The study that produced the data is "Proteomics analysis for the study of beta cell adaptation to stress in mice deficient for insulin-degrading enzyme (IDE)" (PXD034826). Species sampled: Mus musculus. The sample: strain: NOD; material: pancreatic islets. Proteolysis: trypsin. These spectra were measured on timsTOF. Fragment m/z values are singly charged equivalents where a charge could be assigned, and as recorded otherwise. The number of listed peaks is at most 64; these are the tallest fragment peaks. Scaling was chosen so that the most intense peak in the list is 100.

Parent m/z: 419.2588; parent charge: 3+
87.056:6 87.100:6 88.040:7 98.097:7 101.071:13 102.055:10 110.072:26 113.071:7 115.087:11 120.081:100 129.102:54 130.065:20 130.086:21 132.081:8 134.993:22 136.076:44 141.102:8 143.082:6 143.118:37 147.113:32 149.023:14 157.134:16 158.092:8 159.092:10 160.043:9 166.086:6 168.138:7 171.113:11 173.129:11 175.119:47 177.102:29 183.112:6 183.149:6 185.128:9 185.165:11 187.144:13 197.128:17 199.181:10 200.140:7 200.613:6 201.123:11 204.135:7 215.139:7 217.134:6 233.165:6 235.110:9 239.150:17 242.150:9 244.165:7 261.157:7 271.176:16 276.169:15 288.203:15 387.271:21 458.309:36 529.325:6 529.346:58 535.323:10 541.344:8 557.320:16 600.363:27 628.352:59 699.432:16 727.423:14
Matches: {"[Carbamidomethyl]-VRPFAVAAVLR": "25%"}
Fragment annotation: 115.087 (int AA-28) | 120.081 (immonium F) | 129.102 (a1) | 143.082 (int AA) | 143.118 (int AV-28) | 158.092 (y1-17) | 171.113 (int AV) | 175.119 (y1) | 242.150 (int AVA) | 271.176 (y2-17) | 288.203 (y2) | 387.271 (y3) | 458.309 (y4) | 529.325 (a4) | 529.346 (y5) | 557.320 (b4) | 600.363 (a5) | 628.352 (b5) | 699.432 (a6) | 727.423 (b6)